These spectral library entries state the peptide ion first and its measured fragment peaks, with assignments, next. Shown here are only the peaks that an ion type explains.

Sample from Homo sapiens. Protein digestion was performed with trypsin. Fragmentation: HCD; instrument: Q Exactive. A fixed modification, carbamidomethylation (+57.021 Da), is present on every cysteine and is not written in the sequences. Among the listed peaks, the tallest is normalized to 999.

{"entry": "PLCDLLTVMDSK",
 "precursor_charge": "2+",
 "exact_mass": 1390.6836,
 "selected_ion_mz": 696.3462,
 "peak_mz": [129.102, 130.086, 133.042, 147.112, 173.128, 183.148, 187.143, 197.127, 199.179, 201.122, 211.144, 215.138, 216.134, 227.174, 229.118, 234.144, 276.064, 331.157, 342.203, 349.169, 371.175, 389.147, 480.212, 486.194, 571.293, 579.277, 599.289, 712.363, 793.411, 795.410, 813.416, 906.498, 1021.513, 1158.555, 1181.549, 1294.633],
 "abundance": [246, 121, 204, 243, 102, 999, 69, 48, 51, 132, 449, 57, 72, 52, 75, 468, 248, 51, 48, 199, 168, 288, 268, 245, 52, 154, 139, 98, 220, 76, 47, 126, 176, 87, 469, 95],
 "label": ["y1-H2O", "y1-NH3", "Imm-C(cam)", "y1", "internal-TV-CO", "a2", "internal-LT-CO", "internal-LT-H2O", "internal-LL-CO", "internal-TV", "b2", "internal-LT", "y2-H2O", "internal-LL", "internal-DL", "y2", "internal-CD", "y3-H2O", "internal-DLL", "y3", "b3", "internal-LCD", "y4", "b4", "a5", "y5", "b5", "b6", "y7", "b7-H2O", "b7", "y8", "y9", "b10", "y10", "y11"]}
Confidence in the match: 0.99